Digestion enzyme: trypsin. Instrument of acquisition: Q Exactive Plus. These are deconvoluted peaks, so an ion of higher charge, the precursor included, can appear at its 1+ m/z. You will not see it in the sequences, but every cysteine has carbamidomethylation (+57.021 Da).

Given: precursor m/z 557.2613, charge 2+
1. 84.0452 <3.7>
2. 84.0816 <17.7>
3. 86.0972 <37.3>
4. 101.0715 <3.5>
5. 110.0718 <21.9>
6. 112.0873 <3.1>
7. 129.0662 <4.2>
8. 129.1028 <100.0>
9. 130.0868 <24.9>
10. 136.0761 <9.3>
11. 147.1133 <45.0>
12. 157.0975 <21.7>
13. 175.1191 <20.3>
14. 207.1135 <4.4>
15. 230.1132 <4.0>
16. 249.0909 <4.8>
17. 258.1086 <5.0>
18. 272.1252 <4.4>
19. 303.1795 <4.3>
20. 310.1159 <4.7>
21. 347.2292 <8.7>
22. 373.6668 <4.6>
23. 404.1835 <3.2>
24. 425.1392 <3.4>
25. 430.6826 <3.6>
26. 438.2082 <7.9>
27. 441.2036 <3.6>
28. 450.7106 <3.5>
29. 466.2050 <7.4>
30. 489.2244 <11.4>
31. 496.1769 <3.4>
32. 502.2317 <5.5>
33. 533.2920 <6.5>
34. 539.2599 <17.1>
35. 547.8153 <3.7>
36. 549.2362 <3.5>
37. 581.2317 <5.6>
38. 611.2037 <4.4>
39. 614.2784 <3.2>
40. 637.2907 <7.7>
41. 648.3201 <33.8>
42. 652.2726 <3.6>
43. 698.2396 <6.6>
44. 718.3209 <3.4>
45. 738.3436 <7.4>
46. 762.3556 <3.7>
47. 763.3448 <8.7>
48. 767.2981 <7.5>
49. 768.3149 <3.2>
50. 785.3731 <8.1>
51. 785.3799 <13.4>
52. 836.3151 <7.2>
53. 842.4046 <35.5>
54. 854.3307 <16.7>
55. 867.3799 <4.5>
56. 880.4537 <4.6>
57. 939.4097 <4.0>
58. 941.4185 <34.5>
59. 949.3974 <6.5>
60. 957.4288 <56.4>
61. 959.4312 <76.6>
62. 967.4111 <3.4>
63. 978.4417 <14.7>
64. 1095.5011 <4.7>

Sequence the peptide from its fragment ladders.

The uncharged mass of the precursor at m/z 557.2613 (2+) is 1112.508 Da.

y ladder (C-terminus first), start = water + proton (19.018):
y1 147.1133: +128.0955 = K
y3 347.2292: +200.1159 = a gap that fits L/I + S, or T + V (order open)
y? 533.2920: +186.0628 = a gap that fits W, or A + D, or E + G (order open)
y? 648.3201: +115.0281 = D
y? 785.3799: +137.0598 = H
y? 842.4046: +57.0247 = G
y? 957.4288: +115.0242 = D
What remains between the final y ion and the whole peptide (MH+)? 156.09 = a gap that fits R, or G + V (order open)

b series (read from the N-terminus; start 1.007, a proton):
b? 157.0975: +156.0902 = a gap that fits R, or G + V (order open)
b? 272.1252: +115.0277 = D
b? 466.2050: +194.0798 = a gap that fits G + H (order open)
b? 581.2317: +115.0267 = D
b? 652.2726: +71.0409 = A
b? 767.2981: +115.0255 = D
b? 854.3307: +87.0326 = S
b? 967.4111: +113.0804 = L/I
Last b ion to MH+ minus water: 128.09 = K

From these steps alone: [156.0902]DGHDADSLK. L stands for leucine or isoleucine, which have the same mass.

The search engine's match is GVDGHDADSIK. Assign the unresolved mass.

156.0902: GV, 156.090 by calculation
Its calculated mass is 1112.510 Da, and the precursor gives 1112.508.

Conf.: 99%
Peak assignments: 129.10: a2, 957.43: y9, 147.11: y1, 86.10: Imm-L/I, 842.40: y8, 648.32: y6, 130.09: y1-17, 110.07: Imm-H, 157.10: b2, 84.08: Imm-K-17, 854.33: b9, 785.38: y7, 347.23: y3, 438.21: a5, 767.30: b8, 466.21: b5, 836.32: b9-18, 533.29: y5, 949.40: b10-18, 581.23: b6, 310.12: int(DGH), 272.13: b3, 939.41: y9-18, 652.27: b7, 967.41: b10, 425.14: int(DGHD)